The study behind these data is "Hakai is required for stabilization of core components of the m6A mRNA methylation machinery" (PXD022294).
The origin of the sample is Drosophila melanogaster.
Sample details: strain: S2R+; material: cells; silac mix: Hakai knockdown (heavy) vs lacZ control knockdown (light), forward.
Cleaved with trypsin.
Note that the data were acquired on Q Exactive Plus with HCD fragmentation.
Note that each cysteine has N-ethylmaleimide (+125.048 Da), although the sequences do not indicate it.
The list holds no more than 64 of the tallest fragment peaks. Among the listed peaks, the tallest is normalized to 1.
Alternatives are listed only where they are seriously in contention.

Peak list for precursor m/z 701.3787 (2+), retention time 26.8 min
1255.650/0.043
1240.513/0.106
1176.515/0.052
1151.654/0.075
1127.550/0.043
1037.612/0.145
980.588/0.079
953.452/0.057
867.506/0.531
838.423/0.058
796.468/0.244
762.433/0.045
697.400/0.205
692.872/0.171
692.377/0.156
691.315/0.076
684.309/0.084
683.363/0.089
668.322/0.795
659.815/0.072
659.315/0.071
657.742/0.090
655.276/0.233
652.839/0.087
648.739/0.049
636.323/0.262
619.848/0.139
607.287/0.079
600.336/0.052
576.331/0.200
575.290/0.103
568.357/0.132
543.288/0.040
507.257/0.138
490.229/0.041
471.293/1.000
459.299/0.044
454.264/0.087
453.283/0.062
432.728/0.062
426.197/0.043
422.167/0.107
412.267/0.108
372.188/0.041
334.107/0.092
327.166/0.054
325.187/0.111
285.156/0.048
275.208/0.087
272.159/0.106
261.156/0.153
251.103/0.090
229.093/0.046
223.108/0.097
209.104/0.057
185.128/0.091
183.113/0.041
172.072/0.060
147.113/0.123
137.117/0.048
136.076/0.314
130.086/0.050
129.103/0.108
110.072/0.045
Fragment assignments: y1 (147.113), y2 (275.208), y3 (412.267), y5 (568.357), y6 (697.400), y7 (796.468), y8 (867.506), y9 (980.588), y10 (1037.612), y11 (1151.654), y11^2 (576.331), y12^2 (619.848), b2 (251.103), b4 (422.167), b11 (1127.550), b12 (1255.650), y1-H2O (129.103), y1-NH3 (130.086), a2 (223.108), precursor-H2O^2 (692.377), precursor-NH3^2 (692.872), int NGL (285.156), int SNGL (372.188), imm. H (110.072), imm. Y (136.076)
Candidates: {"YSNGLAVEGVHKK": 0.99}
PTMs: none; Formula: C62H100N18O19; Explained intensity: 41%; Bonds covered: 11 of 12; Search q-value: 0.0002; Stretches of unproven order: G9-V10